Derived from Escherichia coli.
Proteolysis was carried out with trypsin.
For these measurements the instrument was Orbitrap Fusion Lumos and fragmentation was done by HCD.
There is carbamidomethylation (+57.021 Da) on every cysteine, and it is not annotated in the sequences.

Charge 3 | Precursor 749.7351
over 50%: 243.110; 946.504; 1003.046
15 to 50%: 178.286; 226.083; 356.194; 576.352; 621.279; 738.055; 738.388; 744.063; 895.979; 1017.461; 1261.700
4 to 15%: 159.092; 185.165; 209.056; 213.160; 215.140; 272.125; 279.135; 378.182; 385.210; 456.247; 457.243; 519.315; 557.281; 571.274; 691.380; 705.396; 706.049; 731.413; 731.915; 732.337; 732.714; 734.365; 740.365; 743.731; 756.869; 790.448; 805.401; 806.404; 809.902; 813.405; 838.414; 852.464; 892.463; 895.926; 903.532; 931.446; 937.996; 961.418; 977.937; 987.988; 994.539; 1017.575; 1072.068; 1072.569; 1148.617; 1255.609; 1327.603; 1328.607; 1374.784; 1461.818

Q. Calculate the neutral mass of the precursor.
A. Neutral mass: 2246.183 Da; formula: (m/z − 1.00728) × 3.

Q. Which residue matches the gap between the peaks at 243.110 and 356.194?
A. The residue matching the gap of 113.084 is leucine or isoleucine (L/I), residue mass 113.084.

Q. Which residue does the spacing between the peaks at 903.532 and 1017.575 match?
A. Here the gap is 114.043, a match for asparagine (N) with its residue mass of 114.043.

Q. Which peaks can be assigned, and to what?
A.
ion	m/z
int(LV-CO)	185.165
int(LV)	213.160
int(LT)	215.140
b2-NH3	226.083
b2	243.110
b3	356.194
b4	457.243
y5	576.352
y6	691.380
y13^2	731.413
y13^2 isotope	731.915
parent-H2O^3	743.731
parent-NH3^3	744.063
y7	790.448
y15^2	852.464
y16^2	895.979
y8	903.532
y17-NH3^2	937.996
y17^2	946.504
y18-NH3^2	994.539
y18^2	1003.046
y9	1017.575
y10	1148.617
y11	1261.700
y12	1374.784
y13	1461.818

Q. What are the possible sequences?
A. NQLTSNQSILMNLVDGPFKK
Assignment confidence: 0.99
Another precursor seems to contribute: GDVLADGPSTDLGELALGQNM(ox)R [z=3] - b3 272.125, b4 385.210, b5 456.247, b6 571.274, y5 621.279, y6 734.365, y7 805.401, b14 1327.603